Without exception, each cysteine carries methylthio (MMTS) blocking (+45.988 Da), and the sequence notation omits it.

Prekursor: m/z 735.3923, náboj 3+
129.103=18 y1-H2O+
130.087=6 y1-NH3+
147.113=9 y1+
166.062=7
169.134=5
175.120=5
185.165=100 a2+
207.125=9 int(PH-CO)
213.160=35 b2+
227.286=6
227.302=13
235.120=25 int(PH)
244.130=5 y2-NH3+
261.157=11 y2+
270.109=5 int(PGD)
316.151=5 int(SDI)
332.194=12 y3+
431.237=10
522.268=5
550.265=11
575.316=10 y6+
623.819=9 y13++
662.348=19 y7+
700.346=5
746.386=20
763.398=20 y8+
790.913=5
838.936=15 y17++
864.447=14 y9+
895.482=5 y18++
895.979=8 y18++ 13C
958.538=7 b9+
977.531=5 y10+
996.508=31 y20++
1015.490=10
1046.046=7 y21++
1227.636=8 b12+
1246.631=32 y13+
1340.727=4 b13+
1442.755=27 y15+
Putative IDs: {"LVSDIPHPVPGDLTTSGSVANK": "99%"}
Modified residues: none
Theoretical neutral mass: 2203.1485 Da
Bond coverage: 14 of 21
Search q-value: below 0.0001
Residues whose order the peaks leave open: S3-D4, P6-H7, P8-V9, P10-D12, G17-V19

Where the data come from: Source species: Arabidopsis thaliana. The sample: strain: Col-0; material: seedlings, 7-day-old; extract: streptavidin pull-down of biotinylated proteins, on-bead trypsin digest. Proteins were digested with trypsin. The mass spectrometer used was Orbitrap Exploris 480, with HCD as the fragmentation method.